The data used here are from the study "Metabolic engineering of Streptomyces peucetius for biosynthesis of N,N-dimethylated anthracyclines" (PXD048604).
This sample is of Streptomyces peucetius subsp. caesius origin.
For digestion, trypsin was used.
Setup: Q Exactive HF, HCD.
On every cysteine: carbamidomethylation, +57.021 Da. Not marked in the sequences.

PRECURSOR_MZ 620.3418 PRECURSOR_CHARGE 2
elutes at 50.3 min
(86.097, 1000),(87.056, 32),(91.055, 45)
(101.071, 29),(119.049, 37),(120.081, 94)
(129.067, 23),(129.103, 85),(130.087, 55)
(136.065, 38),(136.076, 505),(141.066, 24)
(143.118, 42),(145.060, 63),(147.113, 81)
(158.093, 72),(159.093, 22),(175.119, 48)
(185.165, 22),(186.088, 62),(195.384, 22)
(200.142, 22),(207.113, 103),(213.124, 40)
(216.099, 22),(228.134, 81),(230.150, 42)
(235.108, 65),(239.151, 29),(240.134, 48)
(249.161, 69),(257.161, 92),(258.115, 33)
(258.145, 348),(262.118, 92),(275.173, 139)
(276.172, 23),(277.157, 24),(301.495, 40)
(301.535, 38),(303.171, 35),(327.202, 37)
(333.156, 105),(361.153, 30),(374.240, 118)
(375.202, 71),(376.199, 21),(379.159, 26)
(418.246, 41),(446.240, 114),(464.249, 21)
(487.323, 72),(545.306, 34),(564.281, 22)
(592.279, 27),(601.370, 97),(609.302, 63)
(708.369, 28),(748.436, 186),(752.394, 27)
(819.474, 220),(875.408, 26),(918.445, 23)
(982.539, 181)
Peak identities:
* 86.097 = immonium L/I
* 87.056 = immonium N
* 101.071 = immonium Q
* 120.081 = immonium F
* 129.103 = y1-H2O
* 130.087 = y1-NH3
* 136.076 = immonium Y
* 145.060 = b2
* 147.113 = y1
* 207.113 = int. YA-CO
* 228.134 = int. NL
* 230.150 = a3
* 235.108 = int. YA
* 240.134 = b3-H2O
* 249.161 = int. IY-CO
* 257.161 = y2-H2O
* 258.145 = b3
* 262.118 = int. FN
* 275.173 = y2
* 277.157 = int. IY
* 327.202 = int. NLV
* 333.156 = int. AFN
* 374.240 = y3
* 375.202 = int. FNL
* 446.240 = int. AFNL
* 487.323 = y4
* 601.370 = y5
* 748.436 = y6
* 819.474 = y7
* 982.539 = y8
Match: SGIYAFNLVQK (near certain)
Modified residues: none; Molecular formula: C58H90N14O16; Precursor mass error: +2.5 ppm; Bond coverage: 9 of 10